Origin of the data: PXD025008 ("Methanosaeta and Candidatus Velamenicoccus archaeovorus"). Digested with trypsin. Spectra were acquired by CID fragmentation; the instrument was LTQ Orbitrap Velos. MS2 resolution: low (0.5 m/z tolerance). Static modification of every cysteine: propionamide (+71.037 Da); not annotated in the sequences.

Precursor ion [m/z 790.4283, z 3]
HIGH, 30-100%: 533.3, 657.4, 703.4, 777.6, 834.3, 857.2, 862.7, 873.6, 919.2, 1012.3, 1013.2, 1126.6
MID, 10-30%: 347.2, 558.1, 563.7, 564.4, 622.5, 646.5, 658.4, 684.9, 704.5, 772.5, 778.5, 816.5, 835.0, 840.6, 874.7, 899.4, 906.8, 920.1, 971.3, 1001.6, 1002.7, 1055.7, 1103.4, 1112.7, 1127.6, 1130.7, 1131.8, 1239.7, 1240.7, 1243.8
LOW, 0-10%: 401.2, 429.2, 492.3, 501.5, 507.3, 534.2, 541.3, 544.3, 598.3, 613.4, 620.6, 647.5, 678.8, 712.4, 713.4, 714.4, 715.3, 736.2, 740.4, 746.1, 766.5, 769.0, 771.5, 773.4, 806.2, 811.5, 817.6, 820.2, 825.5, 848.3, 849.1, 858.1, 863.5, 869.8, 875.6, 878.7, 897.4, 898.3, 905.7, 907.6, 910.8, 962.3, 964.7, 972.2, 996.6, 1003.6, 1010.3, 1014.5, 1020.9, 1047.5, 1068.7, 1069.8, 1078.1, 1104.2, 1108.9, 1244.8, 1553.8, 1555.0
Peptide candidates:
  ITDVEVNQNIIEQGLGIWSLK (very strong, 99%)
Modifications: none | Elemental formula: C106H173N27O34 | Monoisotopic mass: 2368.2638 Da | Explained intensity: 72% | Precursor neutral mass: 2368.263 Da | Order not shown by the fragments: I1-T2, D3-V4, L20-K21
Assigned peaks:
347.2,y3
429.2,b4
501.5,y9^2+
533.3,y4
534.2,y4 iso1
563.7,b10^2+
613.4,y11-18^2+
620.6,b11^2+
622.5,y11^2+
646.5,y5
647.5,y5 iso1
657.4,b6
658.4,b6 iso1
678.8,y12^2+
684.9,b12^2+
703.4,y6
704.5,y6 iso1
771.5,b7
777.6,b14^2+
816.5,y7
817.6,y7 iso1
834.3,b15^2+
857.2,y15^2+
862.7,b16^2+
873.6,y8
874.7,y8 iso1
899.4,b8
906.8,y16^2+
919.2,b17^2+
971.3,y17^2+
1001.6,y9
1002.7,y9 iso1
1012.3,b18^2+
1055.7,b19^2+
1078.1,y19^2+
1126.6,b10
1127.6,b10 iso1
1130.7,y10
1131.8,y10 iso1
1239.7,b11
1240.7,b11 iso1
1243.8,y11
1244.8,y11 iso1
1553.8,b14
1555.0,b14 iso1